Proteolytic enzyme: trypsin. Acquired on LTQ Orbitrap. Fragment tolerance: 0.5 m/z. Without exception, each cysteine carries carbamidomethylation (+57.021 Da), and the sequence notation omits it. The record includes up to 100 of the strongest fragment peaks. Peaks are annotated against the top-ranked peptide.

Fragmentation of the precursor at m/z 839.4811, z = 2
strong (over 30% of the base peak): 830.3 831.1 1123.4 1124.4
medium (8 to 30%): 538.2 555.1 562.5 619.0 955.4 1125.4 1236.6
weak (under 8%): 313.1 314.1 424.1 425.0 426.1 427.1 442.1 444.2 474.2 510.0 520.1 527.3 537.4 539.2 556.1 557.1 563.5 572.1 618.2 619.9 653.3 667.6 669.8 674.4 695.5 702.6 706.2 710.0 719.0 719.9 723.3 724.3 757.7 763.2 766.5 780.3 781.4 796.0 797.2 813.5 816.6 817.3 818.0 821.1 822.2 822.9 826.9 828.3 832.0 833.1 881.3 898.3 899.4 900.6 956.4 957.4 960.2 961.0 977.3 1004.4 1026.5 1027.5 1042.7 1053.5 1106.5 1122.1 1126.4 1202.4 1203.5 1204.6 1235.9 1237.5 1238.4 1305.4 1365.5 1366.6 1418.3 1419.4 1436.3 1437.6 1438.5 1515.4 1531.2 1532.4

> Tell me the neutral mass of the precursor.
(m/z − 1.00728) × 2 = 1676.948 Da.

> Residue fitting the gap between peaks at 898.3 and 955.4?
The residue mass of glycine (G) is 57.0, which matches the gap of 57.1.

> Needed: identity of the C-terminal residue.
K, lysine.

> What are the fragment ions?
ion	m/z
y8	898.3
y9 +G	955.4
y11 +PA	1123.4
y11^2+	562.5
y12 +L	1236.6
y12^2+	619.0
b4	442.1
b5 +L	555.1
b7 +PA	723.3
b8 +G	780.3
y4-NH3	427.1
y8-NH3	881.3
b4-H2O	424.1
b4-NH3	425.0
b5-NH3	538.2
b7-NH3	706.2
a5	527.3
parent-H2O^2+	830.3
b5-NH3 13C	539.2
b5 13C	556.1
b7 13C	724.3
b8 13C	781.4
y8 13C	899.4
y9 13C	956.4
y11 13C	1124.4
y12 13C	1237.5

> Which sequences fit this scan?
- QIAELPAGPQTQALLK, 99%